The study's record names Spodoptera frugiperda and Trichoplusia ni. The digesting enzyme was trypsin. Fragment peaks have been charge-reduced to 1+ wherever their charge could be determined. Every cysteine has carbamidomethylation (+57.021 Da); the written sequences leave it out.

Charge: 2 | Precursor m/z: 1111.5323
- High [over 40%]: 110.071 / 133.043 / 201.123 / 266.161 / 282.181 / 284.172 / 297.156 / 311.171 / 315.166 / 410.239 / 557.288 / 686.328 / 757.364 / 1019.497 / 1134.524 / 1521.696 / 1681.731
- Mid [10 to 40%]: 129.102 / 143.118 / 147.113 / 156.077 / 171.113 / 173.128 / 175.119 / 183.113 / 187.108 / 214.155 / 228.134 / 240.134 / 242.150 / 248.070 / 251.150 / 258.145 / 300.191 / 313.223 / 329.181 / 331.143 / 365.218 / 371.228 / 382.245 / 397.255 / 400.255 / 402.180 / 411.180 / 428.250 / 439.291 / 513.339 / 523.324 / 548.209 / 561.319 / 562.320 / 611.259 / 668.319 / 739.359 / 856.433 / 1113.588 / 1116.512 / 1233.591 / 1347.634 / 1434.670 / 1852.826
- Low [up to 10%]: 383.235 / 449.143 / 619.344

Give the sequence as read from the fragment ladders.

Precursor (2+) at m/z 1111.5323: neutral mass 2221.050 Da.

The y series goes from the C-terminus, and its starting value is water plus a proton (19.018):
y1 147.113: +128.095 = K
y2 284.172: +137.059 = H
y3 397.255: +113.083 = L/I
y4 557.288: +160.033 = C(+57.02)
y5 686.328: +129.040 = E
y6 757.364: +71.036 = A
y7 856.433: +99.069 = V
y8 1019.497: +163.064 = Y
y9 1134.524: +115.027 = D
y10 1233.591: +99.067 = V
y11 1347.634: +114.043 = N
y12 1434.670: +87.036 = S
y13 1521.696: +87.026 = S
y14 1681.731: +160.035 = C(+57.02)
Mass difference, last y ion to MH+: 540.33 = a stretch that the mass alone does not identify

b series, N-terminal end first, starting from the mass of a proton (1.007):
b2 201.123: +200.116 = perhaps L/I + S, or T + V (order unknown)
b3 300.191: +99.068 = V
b4 371.228: +71.037 = A
b5 428.250: +57.022 = G

Joining the ladders at b 428.250 and y 1681.731: 113.08 = L/I

These steps get as far as [gap 200.116]VAGLCSSNVDYVAECLHK, leaving the gaps open. I and L are not distinguished.

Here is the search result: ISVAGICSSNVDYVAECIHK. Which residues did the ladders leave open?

200.116 Da is IS, whose residues add up to 200.116.
The whole peptide comes to 2221.051 Da, against 2221.050 measured.

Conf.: firm
What each peak is: 110.071 is H immonium, 129.102 is y1-H2O, 133.043 is C(cam) immonium, 143.118 is internal VA-CO, 147.113 is y1, 171.113 is internal VA, 173.128 is a2, 183.113 is b2-H2O, 187.108 is internal SV, 201.123 is b2, 228.134 is internal VAG, 240.134 is internal SVA-H2O, 242.150 is internal AGI, 248.070 is internal CS, 251.150 is internal IH, 258.145 is internal SVA, 266.161 is y2-H2O, 282.181 is b3-H2O, 284.172 is y2, 300.191 is b3, 315.166 is internal SVAG, 331.143 is internal GIC, 371.228 is b4, 397.255 is y3, 400.255 is a5, 402.180 is internal AGIC, 410.239 is b5-H2O, 411.180 is internal CIH, 428.250 is b5, 449.143 is internal CSSN, 523.324 is b6-H2O, 557.288 is y4, 668.319 is y5-H2O, 686.328 is y5, 739.359 is y6-H2O, 757.364 is y6, 856.433 is y7, 1019.497 is y8, 1116.512 is y9-H2O, 1134.524 is y9, 1233.591 is y10, 1347.634 is y11, 1434.670 is y12, 1521.696 is y13, 1681.731 is y14